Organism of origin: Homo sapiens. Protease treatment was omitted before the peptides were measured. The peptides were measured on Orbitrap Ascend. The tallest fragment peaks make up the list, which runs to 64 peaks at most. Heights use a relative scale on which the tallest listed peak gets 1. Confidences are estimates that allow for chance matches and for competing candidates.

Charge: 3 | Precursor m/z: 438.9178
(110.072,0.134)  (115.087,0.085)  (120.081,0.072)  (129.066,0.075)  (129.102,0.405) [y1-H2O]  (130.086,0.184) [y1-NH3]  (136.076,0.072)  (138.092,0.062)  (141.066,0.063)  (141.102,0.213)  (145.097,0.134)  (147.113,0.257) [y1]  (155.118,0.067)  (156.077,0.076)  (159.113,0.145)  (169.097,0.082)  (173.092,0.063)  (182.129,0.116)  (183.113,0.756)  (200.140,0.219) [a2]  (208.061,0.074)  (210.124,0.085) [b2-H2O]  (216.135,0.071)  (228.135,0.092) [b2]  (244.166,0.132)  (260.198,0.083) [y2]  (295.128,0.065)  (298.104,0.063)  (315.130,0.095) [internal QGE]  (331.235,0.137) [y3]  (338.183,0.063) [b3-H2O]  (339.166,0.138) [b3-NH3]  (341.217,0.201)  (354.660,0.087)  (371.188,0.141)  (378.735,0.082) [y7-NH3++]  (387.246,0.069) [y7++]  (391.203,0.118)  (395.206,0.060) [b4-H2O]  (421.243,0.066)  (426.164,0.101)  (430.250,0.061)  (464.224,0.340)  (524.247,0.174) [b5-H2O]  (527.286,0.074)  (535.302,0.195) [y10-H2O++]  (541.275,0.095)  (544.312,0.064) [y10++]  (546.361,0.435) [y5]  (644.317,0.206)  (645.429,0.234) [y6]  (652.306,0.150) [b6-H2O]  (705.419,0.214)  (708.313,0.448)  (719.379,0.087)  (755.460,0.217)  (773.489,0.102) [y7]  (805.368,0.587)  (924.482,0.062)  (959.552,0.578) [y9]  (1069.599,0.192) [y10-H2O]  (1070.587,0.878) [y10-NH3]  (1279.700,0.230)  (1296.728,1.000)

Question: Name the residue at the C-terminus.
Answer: K, lysine.

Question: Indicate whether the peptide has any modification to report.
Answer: Modifications to report: none.

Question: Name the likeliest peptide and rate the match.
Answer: QVQGEQVSKALK
Reliability: 0.99
Alternatives: n/a

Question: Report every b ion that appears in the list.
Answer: b2.

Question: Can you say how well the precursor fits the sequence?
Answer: +1.0 ppm, based on a calculated m/z of 438.9174.

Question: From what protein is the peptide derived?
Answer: Glutathione-specific gamma-glutamylcyclotransferase 1 (CHAC1, Q9BUX1), residues 98 to 109.

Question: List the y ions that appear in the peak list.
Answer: y1, y2, y3, y5, y6, y7, y9 and y10.